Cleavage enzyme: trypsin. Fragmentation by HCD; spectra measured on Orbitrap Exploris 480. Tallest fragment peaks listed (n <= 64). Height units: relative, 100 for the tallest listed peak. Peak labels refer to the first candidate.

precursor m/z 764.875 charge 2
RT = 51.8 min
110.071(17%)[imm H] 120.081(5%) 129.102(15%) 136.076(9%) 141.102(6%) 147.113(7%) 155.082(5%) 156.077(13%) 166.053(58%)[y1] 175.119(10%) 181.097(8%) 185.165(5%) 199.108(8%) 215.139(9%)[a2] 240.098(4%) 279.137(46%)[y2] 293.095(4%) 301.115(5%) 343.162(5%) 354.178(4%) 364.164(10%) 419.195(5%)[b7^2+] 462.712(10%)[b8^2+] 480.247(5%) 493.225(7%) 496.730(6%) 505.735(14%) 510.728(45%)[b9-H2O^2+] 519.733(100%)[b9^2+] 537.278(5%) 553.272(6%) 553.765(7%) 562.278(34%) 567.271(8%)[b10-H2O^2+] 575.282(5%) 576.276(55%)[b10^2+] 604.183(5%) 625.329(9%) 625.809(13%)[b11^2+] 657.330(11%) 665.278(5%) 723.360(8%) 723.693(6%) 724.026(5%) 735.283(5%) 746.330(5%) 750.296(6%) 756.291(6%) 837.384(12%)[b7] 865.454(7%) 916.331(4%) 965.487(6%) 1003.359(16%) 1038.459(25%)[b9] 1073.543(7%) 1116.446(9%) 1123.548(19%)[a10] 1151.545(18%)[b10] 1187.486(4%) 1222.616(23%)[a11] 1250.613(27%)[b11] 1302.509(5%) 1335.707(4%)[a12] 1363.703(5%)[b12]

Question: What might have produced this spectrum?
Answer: ELRDHADSNIVIM(ox)
Est. probability: 99%

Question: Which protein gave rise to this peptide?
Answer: Ras-related protein Rab-11B (RAB11B, Q3MHP2), residues 108 to 120 (not unique: other genes encoding it, 1).

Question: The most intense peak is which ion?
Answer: The identity of the m/z 519.733 peak is b9^2+: the first 9 residues (ELRDHADSN), charge 2+.

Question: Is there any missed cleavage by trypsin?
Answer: Count: 1. Location: after R3.